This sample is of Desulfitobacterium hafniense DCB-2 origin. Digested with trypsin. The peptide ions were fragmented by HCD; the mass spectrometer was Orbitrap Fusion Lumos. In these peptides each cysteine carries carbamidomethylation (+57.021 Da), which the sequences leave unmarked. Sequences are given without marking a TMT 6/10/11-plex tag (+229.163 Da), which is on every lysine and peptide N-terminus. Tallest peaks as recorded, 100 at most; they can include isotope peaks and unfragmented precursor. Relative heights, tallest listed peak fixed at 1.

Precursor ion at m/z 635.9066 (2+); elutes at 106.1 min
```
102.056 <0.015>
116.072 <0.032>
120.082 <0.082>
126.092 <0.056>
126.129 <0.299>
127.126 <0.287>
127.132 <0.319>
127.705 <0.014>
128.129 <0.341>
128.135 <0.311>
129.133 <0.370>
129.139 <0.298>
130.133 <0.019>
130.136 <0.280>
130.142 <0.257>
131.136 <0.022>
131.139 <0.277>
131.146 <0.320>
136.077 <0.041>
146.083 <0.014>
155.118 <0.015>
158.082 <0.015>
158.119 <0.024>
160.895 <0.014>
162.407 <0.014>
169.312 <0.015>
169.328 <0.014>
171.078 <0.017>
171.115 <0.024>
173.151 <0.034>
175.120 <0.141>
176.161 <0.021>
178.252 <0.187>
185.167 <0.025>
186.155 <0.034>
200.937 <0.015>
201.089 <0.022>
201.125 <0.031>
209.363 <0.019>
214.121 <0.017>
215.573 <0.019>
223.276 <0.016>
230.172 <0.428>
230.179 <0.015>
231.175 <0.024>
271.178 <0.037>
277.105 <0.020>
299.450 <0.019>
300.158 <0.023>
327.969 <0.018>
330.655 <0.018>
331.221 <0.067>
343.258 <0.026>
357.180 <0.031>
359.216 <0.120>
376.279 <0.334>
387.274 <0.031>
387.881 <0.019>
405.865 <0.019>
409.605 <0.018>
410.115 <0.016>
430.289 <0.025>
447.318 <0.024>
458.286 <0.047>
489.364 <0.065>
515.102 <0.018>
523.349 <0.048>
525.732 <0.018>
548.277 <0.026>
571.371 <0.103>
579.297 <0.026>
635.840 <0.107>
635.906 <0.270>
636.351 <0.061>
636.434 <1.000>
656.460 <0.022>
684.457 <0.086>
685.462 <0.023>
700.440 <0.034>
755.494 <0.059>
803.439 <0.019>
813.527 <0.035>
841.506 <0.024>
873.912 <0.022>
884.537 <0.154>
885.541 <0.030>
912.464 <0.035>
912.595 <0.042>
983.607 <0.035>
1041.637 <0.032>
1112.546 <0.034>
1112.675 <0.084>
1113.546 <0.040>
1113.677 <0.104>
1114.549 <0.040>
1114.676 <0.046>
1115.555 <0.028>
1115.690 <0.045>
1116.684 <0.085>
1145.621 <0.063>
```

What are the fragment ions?
175.120 [y1], 387.274 [y3], 700.440 [y6], 813.527 [y7], 912.595 [y8], 359.216 [b1], 458.286 [b2], 571.371 [b3], 684.457 [b4], 755.494 [b5], 884.537 [b6], 983.607 [b7], 271.178 [y2-NH3], 331.221 [a1], 430.289 [a2], 656.460 [a4], 635.906 [precursor 2+], 300.158 [int AQ[+0.9840]V], 102.056 [immonium E], 230.172 [intact tag], 126.129 [reporter], 127.126 [reporter], 127.132 [reporter], 128.129 [reporter], 128.135 [reporter], 129.133 [reporter], 129.139 [reporter], 130.133 [reporter], 130.136 [reporter], 130.142 [reporter], 131.136 [reporter], 131.139 [reporter], 131.146 [reporter], 231.175 [intact tag M+1], 685.462 [b4 M+1], 885.541 [b6 M+1]

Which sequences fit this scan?
EVLLAQ[+0.9840]VLR (confident)